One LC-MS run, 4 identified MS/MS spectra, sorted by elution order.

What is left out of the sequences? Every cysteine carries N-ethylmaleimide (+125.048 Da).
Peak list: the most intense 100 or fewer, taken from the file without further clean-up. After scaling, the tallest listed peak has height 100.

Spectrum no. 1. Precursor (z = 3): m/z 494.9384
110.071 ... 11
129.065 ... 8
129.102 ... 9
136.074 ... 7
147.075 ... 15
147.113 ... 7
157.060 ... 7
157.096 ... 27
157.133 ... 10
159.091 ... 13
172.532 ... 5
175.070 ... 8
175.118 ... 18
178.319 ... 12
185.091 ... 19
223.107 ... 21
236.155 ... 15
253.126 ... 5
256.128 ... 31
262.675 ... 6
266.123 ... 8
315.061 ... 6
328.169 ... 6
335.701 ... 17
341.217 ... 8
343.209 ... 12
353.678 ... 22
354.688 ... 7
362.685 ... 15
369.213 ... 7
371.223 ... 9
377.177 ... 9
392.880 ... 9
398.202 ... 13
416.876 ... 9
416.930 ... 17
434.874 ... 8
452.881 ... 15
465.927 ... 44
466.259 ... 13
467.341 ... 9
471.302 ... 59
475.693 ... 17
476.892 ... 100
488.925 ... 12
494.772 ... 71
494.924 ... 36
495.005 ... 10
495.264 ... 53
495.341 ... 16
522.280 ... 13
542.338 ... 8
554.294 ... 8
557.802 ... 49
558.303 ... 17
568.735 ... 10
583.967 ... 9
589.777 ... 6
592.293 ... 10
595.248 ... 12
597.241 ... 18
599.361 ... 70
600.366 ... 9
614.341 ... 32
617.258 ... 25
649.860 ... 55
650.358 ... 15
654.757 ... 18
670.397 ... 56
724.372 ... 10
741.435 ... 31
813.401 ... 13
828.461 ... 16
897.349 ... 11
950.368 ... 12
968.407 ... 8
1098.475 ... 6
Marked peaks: 147.113 y1+; 471.302 y4+; 236.155 y4++; 542.338 y5+; 599.361 y6+; 670.397 y7+; 335.701 y7++; 741.435 y8+; 371.223 y8++; 828.461 y9+; 522.280 y11++; 557.802 y12++; 614.341 y13++; 649.860 y14++; 465.927 y15+++; 185.091 b2+; 256.128 b3+; 369.213 b4+; 554.294 b6+; 813.401 b9+; 129.102 y1-H2O+; 157.096 a2+; 341.217 a4+; 129.065 int AG; 466.259 y15+++ isotope; 558.303 y12++ isotope; 600.366 y6+ isotope; 650.358 y14++ isotope
Candidates:
* SPALANTSAAGAPARK: 99%
Backbone bonds with an ion: 13 of 15 | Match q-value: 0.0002 | Stretches of unproven order: P13-R15

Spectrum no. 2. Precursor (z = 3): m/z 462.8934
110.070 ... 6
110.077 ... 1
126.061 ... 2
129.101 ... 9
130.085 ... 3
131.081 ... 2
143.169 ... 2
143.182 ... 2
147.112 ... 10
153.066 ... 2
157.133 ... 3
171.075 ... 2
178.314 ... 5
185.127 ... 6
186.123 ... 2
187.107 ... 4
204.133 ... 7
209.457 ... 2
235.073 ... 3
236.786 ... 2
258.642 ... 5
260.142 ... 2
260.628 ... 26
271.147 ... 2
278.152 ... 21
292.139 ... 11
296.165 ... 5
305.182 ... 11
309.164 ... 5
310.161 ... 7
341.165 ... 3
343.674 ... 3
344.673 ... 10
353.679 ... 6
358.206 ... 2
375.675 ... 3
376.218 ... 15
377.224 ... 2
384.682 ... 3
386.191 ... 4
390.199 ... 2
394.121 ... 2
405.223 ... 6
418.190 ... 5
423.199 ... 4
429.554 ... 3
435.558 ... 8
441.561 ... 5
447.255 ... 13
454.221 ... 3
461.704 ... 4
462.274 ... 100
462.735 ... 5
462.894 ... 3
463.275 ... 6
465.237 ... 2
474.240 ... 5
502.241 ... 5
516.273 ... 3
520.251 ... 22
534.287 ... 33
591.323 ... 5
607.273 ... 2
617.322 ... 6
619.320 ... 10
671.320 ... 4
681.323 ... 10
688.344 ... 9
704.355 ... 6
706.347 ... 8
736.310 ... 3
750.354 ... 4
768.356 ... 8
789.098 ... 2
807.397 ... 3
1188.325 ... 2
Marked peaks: 147.112 y1+; 204.133 y2+; 305.182 y3+; 376.218 y4+; 447.255 y5+; 534.287 y6+; 681.323 y7+; 341.165 y7++; 768.356 y8+; 384.682 y8++; 292.139 b3+; 405.223 b4+; 520.251 b5+; 260.628 b5++; 619.320 b6+; 310.161 b6++; 706.347 b7+; 353.679 b7++; 129.101 y1-H2O+; 130.085 y1-NH3+; 186.123 y2-H2O+; 187.107 y2-NH3+; 358.206 y4-H2O+; 516.273 y6-H2O+; 258.642 y6-H2O++; 617.322 y7-CH4SO+; 309.164 y7-CH4SO++; 704.355 y8-CH4SO+; 375.675 y8-H2O++; 502.241 b5-H2O+; 688.344 b7-H2O+; 344.673 b7-H2O++; 418.190 b8-H2O++; 591.323 a6+; 441.561 precursor-CH4SO+++; 462.894 precursor+++; 235.073 int SM(+15.99); 423.199 int GHID; 110.070 H immonium; 377.224 y4+ isotope
Candidates:
* PGHIDVSM(+15.99)SAATGK: 99%
Backbone bonds with an ion: 11 of 13 | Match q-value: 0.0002 | Stretches of unproven order: P1-H3

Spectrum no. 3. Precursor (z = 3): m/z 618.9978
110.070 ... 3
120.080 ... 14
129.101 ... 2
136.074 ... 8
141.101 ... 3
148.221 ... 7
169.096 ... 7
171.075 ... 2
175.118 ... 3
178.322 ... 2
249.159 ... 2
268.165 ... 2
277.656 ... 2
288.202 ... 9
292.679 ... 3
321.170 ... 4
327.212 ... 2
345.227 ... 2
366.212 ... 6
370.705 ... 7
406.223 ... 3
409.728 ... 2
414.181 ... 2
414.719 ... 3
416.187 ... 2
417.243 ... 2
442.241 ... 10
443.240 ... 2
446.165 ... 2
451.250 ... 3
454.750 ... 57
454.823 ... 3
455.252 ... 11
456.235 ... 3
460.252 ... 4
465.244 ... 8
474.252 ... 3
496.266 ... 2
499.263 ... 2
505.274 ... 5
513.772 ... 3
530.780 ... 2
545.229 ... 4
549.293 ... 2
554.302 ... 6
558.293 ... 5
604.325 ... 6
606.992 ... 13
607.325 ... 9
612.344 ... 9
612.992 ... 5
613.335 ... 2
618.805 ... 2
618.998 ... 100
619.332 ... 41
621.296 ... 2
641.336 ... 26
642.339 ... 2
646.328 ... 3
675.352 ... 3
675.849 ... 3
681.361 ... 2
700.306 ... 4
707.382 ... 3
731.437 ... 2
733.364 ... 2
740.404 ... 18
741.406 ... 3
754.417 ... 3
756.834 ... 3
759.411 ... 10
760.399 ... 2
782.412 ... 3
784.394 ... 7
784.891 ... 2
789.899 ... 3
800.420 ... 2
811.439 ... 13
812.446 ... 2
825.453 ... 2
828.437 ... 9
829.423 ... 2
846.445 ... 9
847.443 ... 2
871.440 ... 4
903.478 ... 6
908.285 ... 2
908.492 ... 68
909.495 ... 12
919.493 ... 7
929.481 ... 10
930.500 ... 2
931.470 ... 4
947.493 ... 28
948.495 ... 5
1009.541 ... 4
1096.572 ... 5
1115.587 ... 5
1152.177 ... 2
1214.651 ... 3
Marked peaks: 175.118 y1+; 288.202 y2+; 417.243 y3+; 554.302 y4+; 277.656 y4++; 641.336 y5+; 321.170 y5++; 740.404 y6+; 370.705 y6++; 811.439 y7+; 406.223 y7++; 908.492 y8+; 454.750 y8++; 1009.541 y9+; 505.274 y9++; 1096.572 y10+; 707.382 y13++; 871.440 y16++; 327.212 b3+; 442.241 b4+; 499.263 b5+; 612.344 b6+; 759.411 b7+; 846.445 b8+; 947.493 b9+; 474.252 b9++; 1115.587 b11+; 558.293 b11++; 1214.651 b12+; 784.394 b15++; 496.266 y9-H2O++; 828.437 b8-H2O+; 829.423 b8-NH3+; 414.719 b8-H2O++; 929.481 b9-H2O+; 465.244 b9-H2O++; 513.772 b10-H2O++; 549.293 b11-H2O++; 919.493 a9+; 612.992 precursor-H2O+++; 618.998 precursor+++; 141.101 int PA-CO; 169.096 int PA; 268.165 int PAV; 621.296 int PAVSHE; 110.070 H immonium; 120.080 F immonium; 443.240 b4+ isotope; 455.252 y8++ isotope; 619.332 precursor+++ isotope; 642.339 y5+ isotope; 741.406 y6+ isotope; 784.891 b15++ isotope; 812.446 y7+ isotope; 847.443 b8+ isotope; 909.495 y8+ isotope; 948.495 b9+ isotope
Candidates:
* IGRDGIFSTPAVSHEIR: 99%
Backbone bonds with an ion: 15 of 16 | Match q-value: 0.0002 | Stretches of unproven order: G2-R3

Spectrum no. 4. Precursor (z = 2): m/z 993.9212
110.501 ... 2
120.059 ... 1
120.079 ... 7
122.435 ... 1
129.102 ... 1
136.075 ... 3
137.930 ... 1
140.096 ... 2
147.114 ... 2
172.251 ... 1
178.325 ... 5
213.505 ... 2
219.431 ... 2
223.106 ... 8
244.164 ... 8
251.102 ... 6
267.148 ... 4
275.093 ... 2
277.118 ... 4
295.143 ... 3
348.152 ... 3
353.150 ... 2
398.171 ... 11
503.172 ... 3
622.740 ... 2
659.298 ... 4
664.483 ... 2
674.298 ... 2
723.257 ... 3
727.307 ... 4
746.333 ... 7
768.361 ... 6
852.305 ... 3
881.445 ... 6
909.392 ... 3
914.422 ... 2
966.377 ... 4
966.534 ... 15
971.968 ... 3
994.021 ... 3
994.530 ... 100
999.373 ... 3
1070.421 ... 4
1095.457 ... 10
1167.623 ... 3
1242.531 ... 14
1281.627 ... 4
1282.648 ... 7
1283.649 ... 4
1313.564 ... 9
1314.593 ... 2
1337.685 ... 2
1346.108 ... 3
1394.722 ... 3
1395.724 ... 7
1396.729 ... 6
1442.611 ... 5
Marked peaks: 147.114 y1+; 244.164 y2+; 659.298 y6+; 746.333 y7+; 909.392 y8+; 1095.457 y10+; 1242.531 y11+; 1313.564 y12+; 1442.611 y13+; 251.102 b2+; 398.171 b3+; 129.102 y1-H2O+; 727.307 b6-H2O+; 223.106 a2+; 267.148 int FF-CO; 277.118 int FE; 295.143 int FF; 120.079 F immonium; 136.075 Y immonium
Candidates:
* SYFFEAFEGYSGQDDPK: 99%
Backbone bonds with an ion: 11 of 16 | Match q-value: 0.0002 | Stretches of unproven order: S1-Y2, E8-G9, G12-D15

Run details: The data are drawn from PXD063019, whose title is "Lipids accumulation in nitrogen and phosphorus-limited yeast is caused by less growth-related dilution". Species in the dataset: Yarrowia lipolytica and Rhodotorula toruloides. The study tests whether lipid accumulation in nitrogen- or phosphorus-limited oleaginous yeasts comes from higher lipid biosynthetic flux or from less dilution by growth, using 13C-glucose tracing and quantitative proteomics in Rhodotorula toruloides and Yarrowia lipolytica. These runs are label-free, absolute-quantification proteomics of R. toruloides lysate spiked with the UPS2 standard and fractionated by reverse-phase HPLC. Conditions of this sample: strain: IFO0880; material: cells; method: label-free data-dependent acquisition, Orbitrap Fusion Lumos. Proteins were digested with trypsin. Fragmentation: HCD.